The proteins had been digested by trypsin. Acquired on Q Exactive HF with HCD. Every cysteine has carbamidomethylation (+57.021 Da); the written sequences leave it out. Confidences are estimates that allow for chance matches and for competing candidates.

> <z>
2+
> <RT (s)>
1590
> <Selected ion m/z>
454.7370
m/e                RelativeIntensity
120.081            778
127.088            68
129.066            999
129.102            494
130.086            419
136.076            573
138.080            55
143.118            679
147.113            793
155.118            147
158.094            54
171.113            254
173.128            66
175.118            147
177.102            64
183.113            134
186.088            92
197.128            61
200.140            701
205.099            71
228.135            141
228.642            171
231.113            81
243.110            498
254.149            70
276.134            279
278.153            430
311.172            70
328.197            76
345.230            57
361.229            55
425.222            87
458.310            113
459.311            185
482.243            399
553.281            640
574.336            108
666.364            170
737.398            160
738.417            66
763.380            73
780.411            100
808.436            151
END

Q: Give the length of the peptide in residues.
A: Number of residues: 9.

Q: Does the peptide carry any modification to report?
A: No modifications to list.

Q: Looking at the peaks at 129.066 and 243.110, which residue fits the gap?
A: The peaks are 114.044 apart, matching asparagine (N) with residue mass 114.043.

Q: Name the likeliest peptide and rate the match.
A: GANIAGFMK
Estimated probability: 99%

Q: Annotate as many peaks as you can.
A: 120.08 = Imm-F; 129.07 = b2; 129.10 = y1-H2O; 130.09 = y1-NH3; 147.11 = y1; 158.09 = internal AN-CO; 177.10 = internal GF-CO; 186.09 = internal AN; 200.14 = internal NI-CO; 205.10 = internal GF; 228.14 = internal NI; 243.11 = b3; 276.13 = internal AGF; 278.15 = y2; 425.22 = y3; 482.24 = y4; 553.28 = y5; 666.36 = y6; 763.38 = y7-NH3; 780.41 = y7

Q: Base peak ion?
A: Ion b2 is the peak at m/z 129.066: the first 2 residues (GA), charge 1+.